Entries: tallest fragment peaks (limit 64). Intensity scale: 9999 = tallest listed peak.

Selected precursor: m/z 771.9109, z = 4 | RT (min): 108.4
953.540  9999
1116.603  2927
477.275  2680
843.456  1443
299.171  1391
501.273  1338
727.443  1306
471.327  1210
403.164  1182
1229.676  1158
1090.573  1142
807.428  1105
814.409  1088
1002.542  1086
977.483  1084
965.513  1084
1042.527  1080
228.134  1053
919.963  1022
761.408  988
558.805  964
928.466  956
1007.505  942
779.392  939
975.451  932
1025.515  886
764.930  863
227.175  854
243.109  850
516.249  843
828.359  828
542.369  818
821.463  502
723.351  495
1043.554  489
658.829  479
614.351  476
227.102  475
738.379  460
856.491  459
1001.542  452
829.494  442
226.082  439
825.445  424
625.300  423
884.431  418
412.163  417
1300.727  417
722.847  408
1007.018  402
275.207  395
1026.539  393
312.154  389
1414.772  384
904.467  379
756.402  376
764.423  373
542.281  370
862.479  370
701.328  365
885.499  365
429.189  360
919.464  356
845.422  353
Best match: QNWLKDGTVLC(cam)ELINALYPEGQAPVKK
Confidence: high
Theoretical neutral mass: 3083.6114 Da | Precursor mass error: +1.0 ppm | Observed mass: 3083.614 Da | Order taken from the database: Q1-N2, K5-V9, G21-Q22, P24-V25
Peaks accounted for:
953.540  9999 <y9>
1116.603  2927 <y10>
477.275  2680 <y9²⁺>
843.456  1443 <unassigned>
299.171  1391 <INA internal>
501.273  1338 <unassigned>
727.443  1306 <y7>
471.327  1210 <y4>
403.164  1182 <LC(cam)E internal>
1229.676  1158 <y11>
1090.573  1142 <unassigned>
807.428  1105 <unassigned>
814.409  1088 <unassigned>
1002.542  1086 <unassigned>
977.483  1084 <unassigned>
965.513  1084 <y17²⁺>
1042.527  1080 <b9>
228.134  1053 <IN internal>
919.963  1022 <b16-NH3²⁺>
761.408  988 <unassigned>
558.805  964 <y10²⁺>
928.466  956 <b16²⁺>
1007.505  942 <unassigned>
779.392  939 <b13²⁺>
975.451  932 <unassigned>
1025.515  886 <b9-NH3>
764.930  863 <unassigned>
227.175  854 <LI internal>
243.109  850 <b2>
516.249  843 <LC(cam)EL internal>
828.359  828 <unassigned>
542.369  818 <y5>
821.463  502 <unassigned>
723.351  495 <b12²⁺+i>
1043.554  489 <unassigned>
658.829  479 <unassigned>
614.351  476 <unassigned>
227.102  475 <PE internal>
738.379  460 <unassigned>
856.491  459 <y8>
1001.542  452 <unassigned>
829.494  442 <unassigned>
226.082  439 <b2-NH3>
825.445  424 <unassigned>
625.300  423 <unassigned>
884.431  418 <b15-NH3²⁺>
412.163  417 <b3-NH3>
1300.727  417 <y12>
722.847  408 <b12²⁺>
1007.018  402 <unassigned>
275.207  395 <y2>
1026.539  393 <unassigned>
312.154  389 <unassigned>
1414.772  384 <y13>
904.467  379 <unassigned>
756.402  376 <unassigned>
764.423  373 <y14²⁺>
542.281  370 <b4>
862.479  370 <unassigned>
701.328  365 <unassigned>
885.499  365 <y16²⁺>
429.189  360 <b3>
919.464  356 <b16-H2O²⁺>
845.422  353 <unassigned>

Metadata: Organism(s): Homo sapiens. Experimental condition: material: lung tissue; clinical group: adjacent non-malignant lung tissue; method: nanoLC-MS/MS, Q Exactive Plus, data-dependent, label-free. The fragments were produced by HCD.